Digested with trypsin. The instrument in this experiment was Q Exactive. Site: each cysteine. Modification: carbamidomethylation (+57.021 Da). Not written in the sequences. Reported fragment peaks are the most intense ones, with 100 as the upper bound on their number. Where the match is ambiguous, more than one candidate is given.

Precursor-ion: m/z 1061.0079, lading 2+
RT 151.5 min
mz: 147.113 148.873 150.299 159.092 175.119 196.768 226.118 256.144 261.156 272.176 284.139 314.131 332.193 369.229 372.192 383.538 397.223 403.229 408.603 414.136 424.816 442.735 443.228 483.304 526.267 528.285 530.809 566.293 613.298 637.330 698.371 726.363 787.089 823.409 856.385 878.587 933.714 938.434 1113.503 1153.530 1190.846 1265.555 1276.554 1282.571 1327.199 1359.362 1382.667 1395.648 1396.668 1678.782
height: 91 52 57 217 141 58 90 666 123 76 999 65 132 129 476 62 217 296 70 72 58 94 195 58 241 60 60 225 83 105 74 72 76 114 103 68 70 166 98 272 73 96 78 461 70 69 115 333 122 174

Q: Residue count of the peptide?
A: It has 18 residues.

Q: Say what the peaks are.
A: 147.113 (y1); 261.156 (y2); 332.193 (y3); 403.229 (y4); 566.293 (y5); 637.330 (y6); 823.409 (y7); 938.434 (y8); 1153.530 (y10); 1282.571 (y11); 1395.648 (y12); 1678.782 (y14); 372.192 (b3); 443.228 (b4); 726.363 (b6); 256.144 (internal PW-CO); 284.139 (internal PW); 397.223 (internal PWI); 526.267 (internal PWIE); 613.298 (internal PWIES); 159.092 (imm. W)

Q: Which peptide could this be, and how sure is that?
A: [Gln->pyro-Glu]-QFLAPWIESQDWAYAANK
Confidence: very strong

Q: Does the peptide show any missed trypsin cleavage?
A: Missed cleavages: none.

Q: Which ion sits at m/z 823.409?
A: The peak at m/z 823.409 is the ion y7, which here means the last 7 residues (WAYAANK), charge 1+.

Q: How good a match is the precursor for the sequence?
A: The calculated m/z equals 1061.0074; accordingly, the error equals +0.4 ppm.

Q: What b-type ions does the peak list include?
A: b3, b4 and b6.